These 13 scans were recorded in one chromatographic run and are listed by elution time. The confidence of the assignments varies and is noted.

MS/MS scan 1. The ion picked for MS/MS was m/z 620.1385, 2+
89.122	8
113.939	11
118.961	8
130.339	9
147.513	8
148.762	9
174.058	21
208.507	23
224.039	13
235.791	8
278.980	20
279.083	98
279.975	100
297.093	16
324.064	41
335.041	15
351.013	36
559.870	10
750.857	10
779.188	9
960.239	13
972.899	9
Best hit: not identified

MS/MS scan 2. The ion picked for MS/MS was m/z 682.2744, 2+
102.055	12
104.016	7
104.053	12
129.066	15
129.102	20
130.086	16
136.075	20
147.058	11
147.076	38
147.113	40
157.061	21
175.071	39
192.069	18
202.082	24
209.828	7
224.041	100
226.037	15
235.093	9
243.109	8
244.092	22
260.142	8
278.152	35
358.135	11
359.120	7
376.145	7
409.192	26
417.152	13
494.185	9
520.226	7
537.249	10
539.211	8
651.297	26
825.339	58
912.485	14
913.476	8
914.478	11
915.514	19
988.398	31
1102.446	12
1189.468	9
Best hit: unknown

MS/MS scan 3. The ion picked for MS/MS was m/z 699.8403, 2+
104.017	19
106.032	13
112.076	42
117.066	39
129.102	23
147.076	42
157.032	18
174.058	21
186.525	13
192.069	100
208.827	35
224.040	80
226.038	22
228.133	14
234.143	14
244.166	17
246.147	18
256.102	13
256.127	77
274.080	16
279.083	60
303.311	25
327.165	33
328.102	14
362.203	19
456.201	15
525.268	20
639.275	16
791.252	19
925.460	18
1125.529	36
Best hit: unknown

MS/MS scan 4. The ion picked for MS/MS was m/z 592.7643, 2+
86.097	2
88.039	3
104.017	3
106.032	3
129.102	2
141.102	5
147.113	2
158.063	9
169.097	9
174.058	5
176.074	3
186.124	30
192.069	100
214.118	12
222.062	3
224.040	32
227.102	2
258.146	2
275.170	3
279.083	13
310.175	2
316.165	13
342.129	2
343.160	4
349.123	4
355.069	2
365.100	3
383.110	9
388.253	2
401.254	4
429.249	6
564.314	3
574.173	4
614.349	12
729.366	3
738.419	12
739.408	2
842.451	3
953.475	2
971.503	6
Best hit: no confident match

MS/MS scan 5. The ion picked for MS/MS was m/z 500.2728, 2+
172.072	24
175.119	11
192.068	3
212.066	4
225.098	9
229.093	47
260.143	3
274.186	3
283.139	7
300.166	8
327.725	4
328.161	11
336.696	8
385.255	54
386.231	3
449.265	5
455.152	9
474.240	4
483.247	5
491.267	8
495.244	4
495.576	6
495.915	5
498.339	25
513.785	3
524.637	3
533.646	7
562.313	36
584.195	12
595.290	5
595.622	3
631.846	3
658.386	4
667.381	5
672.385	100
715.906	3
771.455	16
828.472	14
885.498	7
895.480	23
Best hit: (+42.01)-WAMALLPR
Estimated confidence: less likely
Annotated peaks:
172.072	24	n/a
175.119	11	y1
192.068	3	n/a
212.066	4	n/a
225.098	9	n/a
229.093	47	n/a
260.143	3	n/a
274.186	3	n/a
283.139	7	n/a
300.166	8	n/a
327.725	4	n/a
328.161	11	n/a
336.696	8	n/a
385.255	54	y3
386.231	3	y7^2
449.265	5	n/a
455.152	9	n/a
474.240	4	n/a
483.247	5	n/a
491.267	8	parent-H2O^2
495.244	4	n/a
495.576	6	n/a
495.915	5	n/a
498.339	25	y4
513.785	3	n/a
524.637	3	n/a
533.646	7	n/a
562.313	36	n/a
584.195	12	n/a
595.290	5	n/a
595.622	3	n/a
631.846	3	n/a
658.386	4	n/a
667.381	5	n/a
672.385	100	n/a
715.906	3	n/a
771.455	16	y7
828.472	14	n/a
885.498	7	n/a
895.480	23	n/a

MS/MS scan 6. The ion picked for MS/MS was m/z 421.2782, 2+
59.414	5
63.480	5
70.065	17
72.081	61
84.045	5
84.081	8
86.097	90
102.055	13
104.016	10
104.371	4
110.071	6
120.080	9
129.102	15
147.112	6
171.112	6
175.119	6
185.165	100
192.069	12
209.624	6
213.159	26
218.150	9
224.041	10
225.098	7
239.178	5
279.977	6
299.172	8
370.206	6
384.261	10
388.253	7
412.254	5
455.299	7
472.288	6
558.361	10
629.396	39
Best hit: VIAGIGLAK
Estimated confidence: more likely than not
Annotated peaks:
59.414	5	n/a
63.480	5	n/a
70.065	17	n/a
72.081	61	V immonium
84.045	5	n/a
84.081	8	K-NH3 immonium
86.097	90	L/I immonium
102.055	13	n/a
104.016	10	n/a
104.371	4	n/a
110.071	6	n/a
120.080	9	n/a
129.102	15	y1-H2O
147.112	6	y1
171.112	6	internal GI
175.119	6	n/a
185.165	100	a2
192.069	12	n/a
209.624	6	n/a
213.159	26	b2
218.150	9	y2
224.041	10	n/a
225.098	7	n/a
239.178	5	n/a
279.977	6	n/a
299.172	8	internal AGIG
370.206	6	n/a
384.261	10	n/a
388.253	7	y4
412.254	5	n/a
455.299	7	n/a
472.288	6	n/a
558.361	10	y6
629.396	39	y7

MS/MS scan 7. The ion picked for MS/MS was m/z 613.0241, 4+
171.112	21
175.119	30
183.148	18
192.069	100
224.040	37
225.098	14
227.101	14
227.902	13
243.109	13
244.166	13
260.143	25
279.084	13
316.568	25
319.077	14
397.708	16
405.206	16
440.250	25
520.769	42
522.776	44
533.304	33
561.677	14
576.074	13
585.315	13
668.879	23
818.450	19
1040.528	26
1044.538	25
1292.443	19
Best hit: no peptide assigned

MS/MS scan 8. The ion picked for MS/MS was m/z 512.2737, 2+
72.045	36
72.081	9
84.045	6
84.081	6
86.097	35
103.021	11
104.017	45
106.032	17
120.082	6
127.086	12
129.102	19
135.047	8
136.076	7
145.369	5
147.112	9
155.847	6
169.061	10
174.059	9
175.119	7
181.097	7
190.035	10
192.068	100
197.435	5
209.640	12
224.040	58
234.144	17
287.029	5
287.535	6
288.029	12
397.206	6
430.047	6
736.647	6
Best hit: unknown

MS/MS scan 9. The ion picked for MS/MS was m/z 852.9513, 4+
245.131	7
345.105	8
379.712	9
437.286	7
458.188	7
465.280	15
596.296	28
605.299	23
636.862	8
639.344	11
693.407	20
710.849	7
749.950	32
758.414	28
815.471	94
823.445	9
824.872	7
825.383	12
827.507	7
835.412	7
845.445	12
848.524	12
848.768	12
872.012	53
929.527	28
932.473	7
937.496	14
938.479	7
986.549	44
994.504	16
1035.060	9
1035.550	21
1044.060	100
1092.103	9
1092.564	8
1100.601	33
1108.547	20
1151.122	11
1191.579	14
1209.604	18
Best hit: unidentified

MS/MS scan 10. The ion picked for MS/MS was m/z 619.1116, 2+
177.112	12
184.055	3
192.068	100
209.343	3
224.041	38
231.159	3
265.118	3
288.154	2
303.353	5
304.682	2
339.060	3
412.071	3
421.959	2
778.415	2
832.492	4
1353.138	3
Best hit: none found

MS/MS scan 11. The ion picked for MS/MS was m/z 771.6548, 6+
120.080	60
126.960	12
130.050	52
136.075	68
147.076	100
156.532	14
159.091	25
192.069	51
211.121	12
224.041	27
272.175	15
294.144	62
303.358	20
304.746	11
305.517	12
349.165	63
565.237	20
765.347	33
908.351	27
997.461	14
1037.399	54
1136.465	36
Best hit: unknown

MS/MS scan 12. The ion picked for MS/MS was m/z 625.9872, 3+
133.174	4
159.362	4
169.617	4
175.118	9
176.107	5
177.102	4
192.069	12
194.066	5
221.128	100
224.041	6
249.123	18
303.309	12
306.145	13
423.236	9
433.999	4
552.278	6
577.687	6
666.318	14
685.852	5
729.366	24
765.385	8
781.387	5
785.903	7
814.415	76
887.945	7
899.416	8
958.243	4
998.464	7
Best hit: no confident match

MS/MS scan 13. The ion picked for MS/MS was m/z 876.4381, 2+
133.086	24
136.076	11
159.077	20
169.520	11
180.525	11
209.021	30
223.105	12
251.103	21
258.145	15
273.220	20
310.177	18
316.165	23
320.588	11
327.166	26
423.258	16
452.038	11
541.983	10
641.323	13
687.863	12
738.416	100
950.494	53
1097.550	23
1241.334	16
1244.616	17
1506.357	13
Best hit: no confident match

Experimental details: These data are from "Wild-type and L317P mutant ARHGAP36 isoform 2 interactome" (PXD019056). The sample was taken from Mus musculus. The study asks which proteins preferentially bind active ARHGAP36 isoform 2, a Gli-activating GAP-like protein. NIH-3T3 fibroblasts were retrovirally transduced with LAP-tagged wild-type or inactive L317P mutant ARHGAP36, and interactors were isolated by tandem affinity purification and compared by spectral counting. Proteins were cut into peptides with trypsin.